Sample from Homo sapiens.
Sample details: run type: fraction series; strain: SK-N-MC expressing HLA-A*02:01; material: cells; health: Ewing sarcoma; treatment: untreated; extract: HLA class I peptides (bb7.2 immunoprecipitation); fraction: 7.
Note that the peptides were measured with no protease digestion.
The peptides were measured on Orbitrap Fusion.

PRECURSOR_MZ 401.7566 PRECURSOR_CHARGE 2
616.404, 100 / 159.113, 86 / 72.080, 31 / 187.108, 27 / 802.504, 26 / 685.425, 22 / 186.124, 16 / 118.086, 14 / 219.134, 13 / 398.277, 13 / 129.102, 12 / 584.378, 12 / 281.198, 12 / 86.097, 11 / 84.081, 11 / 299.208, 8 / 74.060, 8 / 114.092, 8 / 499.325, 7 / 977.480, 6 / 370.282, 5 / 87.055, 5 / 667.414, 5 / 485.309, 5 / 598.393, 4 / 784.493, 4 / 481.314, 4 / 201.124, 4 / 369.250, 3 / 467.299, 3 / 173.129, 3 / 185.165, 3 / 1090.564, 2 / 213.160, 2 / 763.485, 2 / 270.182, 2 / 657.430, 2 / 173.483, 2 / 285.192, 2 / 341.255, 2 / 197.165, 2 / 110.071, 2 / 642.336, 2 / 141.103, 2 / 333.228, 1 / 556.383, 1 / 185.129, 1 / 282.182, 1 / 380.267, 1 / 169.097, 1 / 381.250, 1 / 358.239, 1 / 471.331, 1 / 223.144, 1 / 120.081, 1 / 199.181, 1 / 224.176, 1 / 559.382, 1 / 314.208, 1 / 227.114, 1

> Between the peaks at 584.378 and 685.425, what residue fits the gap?
The gap amounts to 101.047; the matching residue is threonine (T) at residue mass 101.048.

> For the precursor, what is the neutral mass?
It comes to 801.499 Da, via (m/z − 1.00728) × 2.

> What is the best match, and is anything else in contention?
SVGKLVTV - 0.99

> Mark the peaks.
72.080 is imm. V, 74.060 is imm. T, 84.081 is imm. K-NH3, 86.097 is imm. L/I, 118.086 is y1, 159.113 is a2, 169.097 is b2-H2O, 185.165 is internal LV-CO, 186.124 is internal GK, 187.108 is b2, 201.124 is y2-H2O, 213.160 is internal LV, 219.134 is y2, 285.192 is internal VGK, 299.208 is internal GKL, 314.208 is internal LVT, 341.255 is internal KLV, 358.239 is y7++, 398.277 is internal VGKL, 467.299 is b5-H2O, 485.309 is b5, 556.383 is a6, 559.382 is y5, 584.378 is b6, 598.393 is y6-H2O, 616.404 is y6, 657.430 is a7, 667.414 is b7-H2O, 685.425 is b7, 802.504 is precursor

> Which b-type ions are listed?
b2, b5, b6 and b7.

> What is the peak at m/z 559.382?
mz=559.382; ion=y5; description=the last 5 residues (KLVTV), charge 1+

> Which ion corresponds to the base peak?
The peak at m/z 616.404 is assigned to y6, which represents the last 6 residues (GKLVTV), charge 1+.

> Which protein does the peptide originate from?
DNA replication licensing factor MCM7 (MCM7, P33993), residues 156 to 163.